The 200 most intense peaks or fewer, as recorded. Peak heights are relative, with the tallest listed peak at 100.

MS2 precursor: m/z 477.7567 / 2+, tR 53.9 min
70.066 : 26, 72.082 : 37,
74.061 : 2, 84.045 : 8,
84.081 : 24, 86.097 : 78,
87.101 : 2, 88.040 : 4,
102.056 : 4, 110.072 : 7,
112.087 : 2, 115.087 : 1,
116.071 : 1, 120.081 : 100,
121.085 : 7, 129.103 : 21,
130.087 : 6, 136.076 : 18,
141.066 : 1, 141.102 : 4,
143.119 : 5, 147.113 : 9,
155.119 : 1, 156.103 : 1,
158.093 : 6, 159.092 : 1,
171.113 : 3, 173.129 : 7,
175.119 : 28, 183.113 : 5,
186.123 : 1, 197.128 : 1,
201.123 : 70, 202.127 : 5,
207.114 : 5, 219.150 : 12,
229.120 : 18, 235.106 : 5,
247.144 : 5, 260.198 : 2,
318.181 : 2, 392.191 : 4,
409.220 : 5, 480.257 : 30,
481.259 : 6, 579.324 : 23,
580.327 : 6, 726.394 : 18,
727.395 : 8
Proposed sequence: DLFVAYAR (prob. 99%)
Modifications: none | Elemental formula: C45H67N11O12 | Mass error: +1.9 ppm | Matched intensity: 80% | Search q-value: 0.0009 | Observed mass: 953.499 Da | Order taken from the database: D1-L2, Y6-A7
Annotated peaks: 72.08 -> immonium V | 86.10 -> immonium L/I | 87.10 -> immonium L/I M+1 | 88.04 -> a1 | 112.09 -> immonium R-NH3 | 120.08 -> immonium F | 121.09 -> immonium F M+1 | 136.08 -> immonium Y | 143.12 -> int. VA-CO | 158.09 -> y1-NH3 | 171.11 -> int. VA | 175.12 -> y1 | 201.12 -> a2 | 202.13 -> a2 M+1 | 207.11 -> int. AY-CO | 219.15 -> int. FV-CO | 229.12 -> b2 | 235.11 -> int. AY | 247.14 -> int. FV | 318.18 -> int. FVA | 392.19 -> y3-NH3 | 409.22 -> y3 | 480.26 -> y4 | 481.26 -> y4 M+1 | 579.32 -> y5 | 580.33 -> y5 M+1 | 726.39 -> y6 | 727.40 -> y6 M+1

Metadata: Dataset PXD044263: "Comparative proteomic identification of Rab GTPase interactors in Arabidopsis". Biological source: Arabidopsis thaliana. Sample conditions: strain: Col-0; material: roots; treatment: naphthyl acetic acid; dose: 5 µM; time: 3 days after treatment (17 days growth); medium: 0.3x Murashige and Skoog, 1% sucrose, liquid; extract: anti-GFP co-immunoprecipitation of crosslinked microsomes. The sample was digested using trypsin. Instrument used: Q Exactive.